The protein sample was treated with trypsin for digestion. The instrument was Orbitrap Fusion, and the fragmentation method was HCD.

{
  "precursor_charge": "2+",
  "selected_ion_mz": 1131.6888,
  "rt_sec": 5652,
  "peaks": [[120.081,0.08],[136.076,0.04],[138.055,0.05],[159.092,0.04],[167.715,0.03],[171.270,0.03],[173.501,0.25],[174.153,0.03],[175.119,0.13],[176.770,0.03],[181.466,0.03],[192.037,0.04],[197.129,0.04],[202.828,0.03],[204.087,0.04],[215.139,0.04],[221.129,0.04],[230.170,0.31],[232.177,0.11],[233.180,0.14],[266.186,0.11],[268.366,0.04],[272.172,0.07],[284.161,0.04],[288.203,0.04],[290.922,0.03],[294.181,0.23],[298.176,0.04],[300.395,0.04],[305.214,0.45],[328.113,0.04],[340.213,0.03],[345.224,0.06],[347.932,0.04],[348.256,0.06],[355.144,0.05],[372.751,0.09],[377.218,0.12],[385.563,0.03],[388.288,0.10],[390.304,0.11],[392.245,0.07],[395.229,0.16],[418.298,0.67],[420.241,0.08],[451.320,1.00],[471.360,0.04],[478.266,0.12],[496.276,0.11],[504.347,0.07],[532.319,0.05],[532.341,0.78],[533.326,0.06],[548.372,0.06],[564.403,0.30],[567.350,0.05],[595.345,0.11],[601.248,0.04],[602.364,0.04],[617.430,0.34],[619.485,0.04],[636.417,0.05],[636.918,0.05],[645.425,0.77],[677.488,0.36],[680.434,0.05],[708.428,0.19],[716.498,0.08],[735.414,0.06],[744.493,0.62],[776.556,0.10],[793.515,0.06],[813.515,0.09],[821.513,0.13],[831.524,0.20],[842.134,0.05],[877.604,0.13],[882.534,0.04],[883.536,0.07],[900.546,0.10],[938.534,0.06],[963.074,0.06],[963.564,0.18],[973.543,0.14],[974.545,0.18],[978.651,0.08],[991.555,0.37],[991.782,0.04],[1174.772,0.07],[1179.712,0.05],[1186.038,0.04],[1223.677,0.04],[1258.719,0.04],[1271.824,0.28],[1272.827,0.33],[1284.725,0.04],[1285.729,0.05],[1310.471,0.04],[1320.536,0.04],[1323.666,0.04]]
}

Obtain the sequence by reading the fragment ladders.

With m/z 1131.6888 and charge 2+, the precursor has a neutral mass of 2261.363 Da.

y series, read from the C-terminus, beginning at water plus a proton (19.018):
y1 451.320: +432.302 = K(+304.21)
y2 564.403: +113.083 = L/I
y3 677.488: +113.085 = L/I
y4 776.556: +99.068 = V
y5 877.604: +101.048 = T
y6 978.651: +101.047 = T
y8 1174.772: +196.121 = tentatively P + V, order unknown
y9 1271.824: +97.052 = P
What remains between the final y ion and the whole peptide (MH+)? 990.55 = residues not identified by this step

b ladder (N-terminus first), start = proton (1.007):
b1 418.298: +417.291 = L/I with the terminal +304.21
b2 532.341: +114.043 = N
b3 645.425: +113.084 = L/I
b4 744.493: +99.068 = V
b5 831.524: +87.031 = S
b6 991.555: +160.031 = C(+57.02)
b 1284.725: +293.170 = tentatively H + R, order unknown

Result: [TMTpro]-LNLVSC[Carbamidomethyl]P[196.121 Da]TTVLLK[TMTpro], incomplete where a mass is shown. Any L could be I.

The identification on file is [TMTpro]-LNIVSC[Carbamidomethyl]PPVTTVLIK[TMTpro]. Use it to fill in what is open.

Gap 196.121 -> PV (196.121)
Its calculated mass is 2261.368 Da, and the precursor gives 2261.363.

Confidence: 99%
Fragment assignments: y1 at 451.32, y2 at 564.40, y3 at 677.49, y4 at 776.56, y5 at 877.60, y6 at 978.65, y8 at 1174.77, y9 at 1271.82, y9^2+ at 636.42, b1 at 418.30, b2 at 532.34, b3 at 645.43, b4 at 744.49, b5 at 831.52, b6 at 991.56, b9 at 1284.73, b5-H2O at 813.52, b6-H2O at 973.54, a1 at 390.30, a2 at 504.35, a3 at 617.43, a4 at 716.50, a6 at 963.56, int. PV at 197.13, int. PPV at 294.18, int. PVT at 298.18, int. C[Carbamidomethyl]PP at 355.14, int. PPVT at 395.23, int. PPVTT at 496.28, int. PPVTTV at 595.35, intact tag at 305.21, y9^2+ 13C at 636.92, y9 13C at 1272.83, b9 13C at 1285.73